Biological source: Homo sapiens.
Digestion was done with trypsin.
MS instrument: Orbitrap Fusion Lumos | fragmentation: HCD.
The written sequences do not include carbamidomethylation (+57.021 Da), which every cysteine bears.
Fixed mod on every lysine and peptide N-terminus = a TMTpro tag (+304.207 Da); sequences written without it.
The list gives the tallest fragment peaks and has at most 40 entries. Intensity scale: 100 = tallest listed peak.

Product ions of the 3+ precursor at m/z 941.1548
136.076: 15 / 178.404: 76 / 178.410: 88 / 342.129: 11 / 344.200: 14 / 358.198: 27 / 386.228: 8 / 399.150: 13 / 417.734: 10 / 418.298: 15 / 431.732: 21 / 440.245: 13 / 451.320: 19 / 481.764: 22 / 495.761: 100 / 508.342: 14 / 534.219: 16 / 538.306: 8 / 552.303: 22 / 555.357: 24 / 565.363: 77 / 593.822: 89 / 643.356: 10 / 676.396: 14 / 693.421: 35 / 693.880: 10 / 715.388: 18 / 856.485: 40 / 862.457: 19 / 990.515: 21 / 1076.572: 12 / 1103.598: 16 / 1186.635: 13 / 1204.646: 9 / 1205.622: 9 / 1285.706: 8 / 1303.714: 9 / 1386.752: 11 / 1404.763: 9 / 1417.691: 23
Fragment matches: 451.320 = y1 +K; 508.342 = y2 +G; 565.363 = y3 +G; 693.421 = y4 +Q; 856.485 = y5 +Y; 1076.572 = y7 +GY; 1205.622 = y8 +E; 1417.691 = y10 +PD; 418.298 = b1 +L; 555.357 = b2 +H; 715.388 = b3 +C; 358.198 = b3++; 862.457 = b4 +F; 431.732 = b4++; 990.515 = b5 +Q; 495.761 = b5++; 1103.598 = b6 +L; 552.303 = b6++; 1204.646 = b7 +T; 1303.714 = b8 +V; 1404.763 = b9 +T; 676.396 = y4-NH3; 1186.635 = b7-H2O; 593.822 = b7-H2O++; 1285.706 = b8-H2O; 643.356 = b8-H2O++; 1386.752 = b9-H2O; 693.880 = b9-H2O++; 342.129 = internal PDE; 399.150 = internal PDEG; 136.076 = imm(Y)
Assignment: LHCFQLTVTPDEGYYQGGK
Conf.: very strong, 99%
Modified residues: only the fixed ones; Formula: C115[13C]14H195N27[15N]4O37S; Cleavages seen: 16 of 18; Organism: Homo sapiens; Precursor neutral mass: 2820.443 Da; Stretches of unproven order: P10-D11, G13-Y14